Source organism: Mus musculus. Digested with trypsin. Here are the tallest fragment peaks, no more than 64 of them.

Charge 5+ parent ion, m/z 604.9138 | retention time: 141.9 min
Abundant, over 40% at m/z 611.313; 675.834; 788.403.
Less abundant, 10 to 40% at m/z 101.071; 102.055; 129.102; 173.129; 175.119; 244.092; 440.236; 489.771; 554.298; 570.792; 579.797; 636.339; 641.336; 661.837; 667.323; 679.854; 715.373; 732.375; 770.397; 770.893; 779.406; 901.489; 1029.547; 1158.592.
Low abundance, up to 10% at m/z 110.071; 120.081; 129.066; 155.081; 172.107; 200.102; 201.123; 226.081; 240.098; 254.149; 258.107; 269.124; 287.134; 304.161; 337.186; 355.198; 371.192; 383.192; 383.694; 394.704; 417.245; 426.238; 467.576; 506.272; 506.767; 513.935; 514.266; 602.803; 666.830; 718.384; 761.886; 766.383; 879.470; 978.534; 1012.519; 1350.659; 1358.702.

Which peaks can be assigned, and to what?
101.071 = imm(Q); 102.055 = imm(E); 110.071 = imm(H); 120.081 = imm(F); 172.107 = internal QA-CO; 173.129 = internal SI-CO; 175.119 = y1; 200.102 = internal QA; 201.123 = internal SI; 226.081 = internal EN-H2O; 240.098 = internal EQ-H2O; 244.092 = internal EN; 258.107 = internal EQ; 287.134 = y2-NH3; 304.161 = y2; 371.192 = internal EIQ; 383.694 = b7^2; 394.704 = y6^2; 417.245 = y3; 440.236 = b8^2; 489.771 = b9^2; 506.272 = y8-H2O^2; 506.767 = y8-NH3^2; 554.298 = y4; 570.792 = y9-H2O^2; 579.797 = y9^2; 602.803 = b11-NH3^2; 611.313 = b11^2; 636.339 = y10^2; 641.336 = y5; 666.830 = b12-H2O^2; 667.323 = b12-NH3^2; 675.834 = b12^2; 679.854 = y11^2; 715.373 = y12^2; 732.375 = b13^2; 766.383 = b7; 770.397 = y6-H2O; 770.893 = y13-NH3^2; 779.406 = y13^2; 788.403 = y6; 879.470 = b8; 901.489 = y7; 978.534 = b9; 1012.519 = y8-NH3; 1029.547 = y8; 1158.592 = y9; 1350.659 = b12; 1358.702 = y11

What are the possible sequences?
ADKQSVHLVENEIQASIEQIFSHLER
ID confidence: almost certain

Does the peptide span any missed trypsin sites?
1 (after K3).

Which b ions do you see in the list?
b7, b8, b9, b11, b12 and b13.

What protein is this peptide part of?
Golgi SNAP receptor complex member 2 (Gosr2, O35166), residues 25 to 50.